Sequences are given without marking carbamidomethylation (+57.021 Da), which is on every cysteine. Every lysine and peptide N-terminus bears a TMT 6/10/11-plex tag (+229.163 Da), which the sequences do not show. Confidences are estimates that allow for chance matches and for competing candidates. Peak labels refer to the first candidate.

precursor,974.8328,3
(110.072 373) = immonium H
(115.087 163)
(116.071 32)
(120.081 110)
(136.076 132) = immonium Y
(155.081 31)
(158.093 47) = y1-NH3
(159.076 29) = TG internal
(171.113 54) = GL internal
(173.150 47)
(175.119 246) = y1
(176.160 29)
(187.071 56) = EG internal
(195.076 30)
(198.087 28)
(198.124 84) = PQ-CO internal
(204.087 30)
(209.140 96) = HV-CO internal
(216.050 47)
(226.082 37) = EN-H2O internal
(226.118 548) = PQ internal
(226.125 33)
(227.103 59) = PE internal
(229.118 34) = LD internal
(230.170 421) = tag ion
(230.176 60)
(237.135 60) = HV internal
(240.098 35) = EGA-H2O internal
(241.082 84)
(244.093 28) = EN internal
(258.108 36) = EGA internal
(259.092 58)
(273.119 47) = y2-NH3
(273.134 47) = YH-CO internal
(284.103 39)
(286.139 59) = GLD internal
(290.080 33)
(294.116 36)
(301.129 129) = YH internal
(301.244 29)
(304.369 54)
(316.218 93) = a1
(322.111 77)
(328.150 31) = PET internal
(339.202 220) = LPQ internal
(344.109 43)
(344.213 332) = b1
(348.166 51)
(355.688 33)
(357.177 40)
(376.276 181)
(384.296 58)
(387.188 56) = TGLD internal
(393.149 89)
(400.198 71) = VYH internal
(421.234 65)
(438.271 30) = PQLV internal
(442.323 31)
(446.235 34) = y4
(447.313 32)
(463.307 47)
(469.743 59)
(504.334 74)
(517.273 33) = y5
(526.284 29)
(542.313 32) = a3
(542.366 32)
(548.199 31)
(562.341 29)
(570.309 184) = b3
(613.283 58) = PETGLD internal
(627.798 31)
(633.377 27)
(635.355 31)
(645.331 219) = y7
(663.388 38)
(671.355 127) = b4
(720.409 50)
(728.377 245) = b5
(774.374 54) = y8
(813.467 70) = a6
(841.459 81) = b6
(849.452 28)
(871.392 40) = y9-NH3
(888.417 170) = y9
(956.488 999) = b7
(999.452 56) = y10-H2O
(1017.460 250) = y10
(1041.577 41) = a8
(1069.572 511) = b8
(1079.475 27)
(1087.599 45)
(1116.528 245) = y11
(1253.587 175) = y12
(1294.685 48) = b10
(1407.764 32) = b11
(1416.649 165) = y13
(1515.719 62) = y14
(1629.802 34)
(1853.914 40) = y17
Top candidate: NPETGLDLPQLVYHVENEGAAGVDR
P(correct): 99%
Alternatives: none
Mods: only the fixed ones
Monoisotopic mass: 2921.4722 Da
Mass error: +1.5 ppm
Explained intensity: 77%
Taxon: Homo sapiens
Neutral mass: 2921.477 Da

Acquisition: Organism of origin: Homo sapiens. Sample details: run type: fraction series; material: cells; fraction: 2. The protease used was trypsin. Instrument and fragmentation method: Q Exactive HF, HCD.